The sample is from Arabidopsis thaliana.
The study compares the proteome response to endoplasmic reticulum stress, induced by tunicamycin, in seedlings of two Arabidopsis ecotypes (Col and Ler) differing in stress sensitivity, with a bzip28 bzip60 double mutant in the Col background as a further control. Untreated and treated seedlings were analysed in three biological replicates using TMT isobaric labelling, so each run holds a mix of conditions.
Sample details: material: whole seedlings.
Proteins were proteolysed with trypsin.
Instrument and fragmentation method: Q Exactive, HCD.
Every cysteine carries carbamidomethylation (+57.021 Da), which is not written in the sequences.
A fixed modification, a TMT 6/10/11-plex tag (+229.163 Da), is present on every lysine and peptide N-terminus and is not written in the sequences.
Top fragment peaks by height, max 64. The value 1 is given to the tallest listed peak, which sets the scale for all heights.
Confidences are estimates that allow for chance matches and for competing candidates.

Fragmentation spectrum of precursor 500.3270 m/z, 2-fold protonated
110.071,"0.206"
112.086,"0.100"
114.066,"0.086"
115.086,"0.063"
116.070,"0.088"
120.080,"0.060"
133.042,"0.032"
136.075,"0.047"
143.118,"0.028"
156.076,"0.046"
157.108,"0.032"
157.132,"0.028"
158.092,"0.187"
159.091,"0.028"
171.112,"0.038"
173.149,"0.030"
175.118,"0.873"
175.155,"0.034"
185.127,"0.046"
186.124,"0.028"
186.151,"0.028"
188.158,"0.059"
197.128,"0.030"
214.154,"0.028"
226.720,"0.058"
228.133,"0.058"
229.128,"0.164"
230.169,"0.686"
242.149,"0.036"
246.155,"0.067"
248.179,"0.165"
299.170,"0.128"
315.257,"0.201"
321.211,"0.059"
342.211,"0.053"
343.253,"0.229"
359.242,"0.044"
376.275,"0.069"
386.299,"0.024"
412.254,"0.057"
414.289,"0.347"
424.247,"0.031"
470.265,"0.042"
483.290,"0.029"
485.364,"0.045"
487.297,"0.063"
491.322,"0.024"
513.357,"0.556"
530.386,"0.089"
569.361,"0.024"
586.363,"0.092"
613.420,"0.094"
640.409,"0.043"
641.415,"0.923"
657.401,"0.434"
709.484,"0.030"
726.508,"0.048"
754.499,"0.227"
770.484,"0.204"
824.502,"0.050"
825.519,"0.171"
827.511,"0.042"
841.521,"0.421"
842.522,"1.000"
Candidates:
  IAVQIAR: near certain
Elemental formula: C42[13C]4H83N12[15N]O11; Calculated monoisotopic mass: 998.6440 Da; Mass error: -4.5 ppm; Explained intensity: 64%; Bonds covered: 6 of 6; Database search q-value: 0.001; Measured neutral mass: 998.639 Da
Labelled peaks:
110.071,"0.206" = ?
112.086,"0.100" = immonium R-NH3
114.066,"0.086" = ?
115.086,"0.063" = ?
116.070,"0.088" = ?
120.080,"0.060" = ?
133.042,"0.032" = ?
136.075,"0.047" = ?
143.118,"0.028" = AV-CO internal
156.076,"0.046" = ?
157.108,"0.032" = y1-H2O+
157.132,"0.028" = IA-CO internal
158.092,"0.187" = y1-NH3+
159.091,"0.028" = ?
171.112,"0.038" = AV internal
173.149,"0.030" = ?
175.118,"0.873" = y1+
175.155,"0.034" = ?
185.127,"0.046" = IA internal
186.124,"0.028" = ?
186.151,"0.028" = ?
188.158,"0.059" = ?
197.128,"0.030" = ?
214.154,"0.028" = QI-CO internal
226.720,"0.058" = ?
228.133,"0.058" = VQ internal
229.128,"0.164" = y2-NH3+
230.169,"0.686" = cleaved tag
242.149,"0.036" = QI internal
246.155,"0.067" = y2+
248.179,"0.165" = ?
299.170,"0.128" = AVQ internal
315.257,"0.201" = a1+
321.211,"0.059" = ?
342.211,"0.053" = y3-NH3+
343.253,"0.229" = b1+
359.242,"0.044" = y3+
376.275,"0.069" = ?
386.299,"0.024" = a2+
412.254,"0.057" = AVQI internal
414.289,"0.347" = b2+
424.247,"0.031" = ?
470.265,"0.042" = y4-NH3+
483.290,"0.029" = ?
485.364,"0.045" = a3+
487.297,"0.063" = y4+
491.322,"0.024" = prec-H2O++
513.357,"0.556" = b3+
530.386,"0.089" = ?
569.361,"0.024" = ?
586.363,"0.092" = y5+
613.420,"0.094" = a4+
640.409,"0.043" = ?
641.415,"0.923" = b4+
657.401,"0.434" = y6+
709.484,"0.030" = ?
726.508,"0.048" = a5+
754.499,"0.227" = b5+
770.484,"0.204" = ?
824.502,"0.050" = ?
825.519,"0.171" = ?
827.511,"0.042" = ?
841.521,"0.421" = ?
842.522,"1.000" = ?